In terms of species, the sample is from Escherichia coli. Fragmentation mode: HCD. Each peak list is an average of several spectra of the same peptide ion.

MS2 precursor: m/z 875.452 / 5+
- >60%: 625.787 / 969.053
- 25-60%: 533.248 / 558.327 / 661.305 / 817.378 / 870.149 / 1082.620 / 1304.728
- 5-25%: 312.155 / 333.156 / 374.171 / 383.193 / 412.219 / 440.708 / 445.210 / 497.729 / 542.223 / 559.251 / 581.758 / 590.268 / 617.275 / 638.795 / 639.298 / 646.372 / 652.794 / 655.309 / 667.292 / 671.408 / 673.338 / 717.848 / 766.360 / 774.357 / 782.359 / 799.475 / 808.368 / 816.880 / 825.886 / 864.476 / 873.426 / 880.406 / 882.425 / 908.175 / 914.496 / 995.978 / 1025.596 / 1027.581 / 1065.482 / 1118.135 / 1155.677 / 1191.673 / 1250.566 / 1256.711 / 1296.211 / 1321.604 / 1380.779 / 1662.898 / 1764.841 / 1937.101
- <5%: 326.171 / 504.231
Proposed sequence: HHQTYVNNAN(+0.98)AALESLPEFAN(+0.98)LPVEELITKLDQLPADKK
Probability: 0.80
Other contenders: HHQTYVNN(+0.98)AN(+0.98)AALESLPEFANLPVEELITKLDQLPADKK - 0.10
Protein: Superoxide dismutase [Mn] (sodA, P00448)
Position in protein: 31-69
Annotated peaks (top candidate):
326.171  int N(+0.98)LP
374.171  int PEF
412.219  int PADK
440.708  b7 2+
445.210  int PEFA
497.729  b8 2+
504.231  b4
533.248  b9 2+
558.327  y5
581.758  b10-H2O 2+
617.275  b11-H2O 2+
639.298  a5
646.372  y17 3+
652.794  b12-H2O 2+
667.292  b5
671.408  y6
766.360  b6
774.357  b14-NH3 2+
799.475  y7
817.378  b15-H2O 2+
880.406  b7
908.175  y24 3+
914.496  y8
969.053  y17 2+
995.978  b18 2+
1025.596  y18 2+
1027.581  y9
1065.482  b9
1155.677  y10
1256.711  y11
1296.211  y23-H2O 2+
1764.841  b16
1937.101  y17